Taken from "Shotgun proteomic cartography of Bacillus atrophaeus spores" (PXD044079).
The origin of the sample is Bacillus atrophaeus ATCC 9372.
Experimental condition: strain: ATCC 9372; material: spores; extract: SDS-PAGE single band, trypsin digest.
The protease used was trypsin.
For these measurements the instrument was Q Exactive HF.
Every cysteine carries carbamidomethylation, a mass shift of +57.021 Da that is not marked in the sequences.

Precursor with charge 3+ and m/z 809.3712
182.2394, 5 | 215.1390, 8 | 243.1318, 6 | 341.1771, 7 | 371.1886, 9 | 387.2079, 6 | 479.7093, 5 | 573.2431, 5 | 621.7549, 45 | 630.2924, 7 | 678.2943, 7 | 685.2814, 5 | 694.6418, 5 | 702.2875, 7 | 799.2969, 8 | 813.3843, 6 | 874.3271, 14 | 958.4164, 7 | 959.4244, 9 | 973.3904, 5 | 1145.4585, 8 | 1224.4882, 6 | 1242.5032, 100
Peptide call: IEQAGADCLLIPGDVGDEEHCK 0.90
Precursor mass error: +1.2 ppm; Matched intensity: 81%; Protein: NAD(P)-dependent dehydrogenase (BATR1942_02325, A0ABM5LUN3); Observed mass: 2425.092 Da; Order not fixed by the main ion series: I1-E2, A4-L9, G13-D14, G16-D17, E19-K22
Peak identities: 1242.5032 = y11, 621.7549 = y11 2+, 874.3271 = y7, 371.1886 = b3, 1145.4585 = y10, 215.1390 = a2, 799.2969 = y6-H2O, 958.4164 = b9, 678.2943 = y12 2+, 702.2875 = y5, 1224.4882 = y11-H2O, 243.1318 = b2, 973.3904 = y8, 573.2431 = y4